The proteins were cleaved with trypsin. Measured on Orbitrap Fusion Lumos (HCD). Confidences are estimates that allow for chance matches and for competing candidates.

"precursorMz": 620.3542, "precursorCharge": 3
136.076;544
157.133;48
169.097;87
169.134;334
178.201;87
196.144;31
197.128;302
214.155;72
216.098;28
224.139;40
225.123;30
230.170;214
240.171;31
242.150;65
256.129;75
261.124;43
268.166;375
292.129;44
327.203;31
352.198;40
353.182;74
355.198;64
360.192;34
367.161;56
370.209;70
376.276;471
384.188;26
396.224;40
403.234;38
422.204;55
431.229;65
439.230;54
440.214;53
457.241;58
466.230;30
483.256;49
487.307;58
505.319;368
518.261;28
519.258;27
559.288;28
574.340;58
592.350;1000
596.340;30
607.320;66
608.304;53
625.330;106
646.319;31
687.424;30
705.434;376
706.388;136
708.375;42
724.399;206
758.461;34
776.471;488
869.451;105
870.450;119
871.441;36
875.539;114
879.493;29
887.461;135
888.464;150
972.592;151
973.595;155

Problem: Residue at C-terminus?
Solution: Lysine (K)

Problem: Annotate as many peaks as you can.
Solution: y1 (376.276); y2 (505.319); y3 (592.350); y4 (705.434); y5 (776.471); y6 (875.539); y7 (972.592); b2 (242.150); b3 (370.209); b4 (457.241); b6 (625.330); b7 (724.399); b8 (887.461); y2-H2O (487.307); y3-H2O (574.340); y4-H2O (687.424); y5-H2O (758.461); b2-H2O (224.139); b2-NH3 (225.123); b3-H2O (352.198); b3-NH3 (353.182); b4-H2O (439.230); b4-NH3 (440.214); b6-H2O (607.320); b6-NH3 (608.304); b7-H2O (706.388); b8-H2O (869.451); a2 (214.155); internal-PA (169.097); internal-PV-CO (169.134); internal-PV (197.128); internal-QS (216.098); internal-SPA (256.129); internal-YP (261.124); internal-PAV (268.166); internal-SPAV (355.198); internal-VYP (360.192); internal-QSPA (384.188); internal-PAVY (431.229); imm. Y (136.076); tag ion (230.170); b8 M+1 (888.464); y7 M+1 (973.595)

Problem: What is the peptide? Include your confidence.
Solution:
- QLQSPAVYPVALSEK[TMT6plex], 99%

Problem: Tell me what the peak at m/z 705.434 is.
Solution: It is y4 at m/z 705.434: the last 4 residues (LSEK), charge 1+.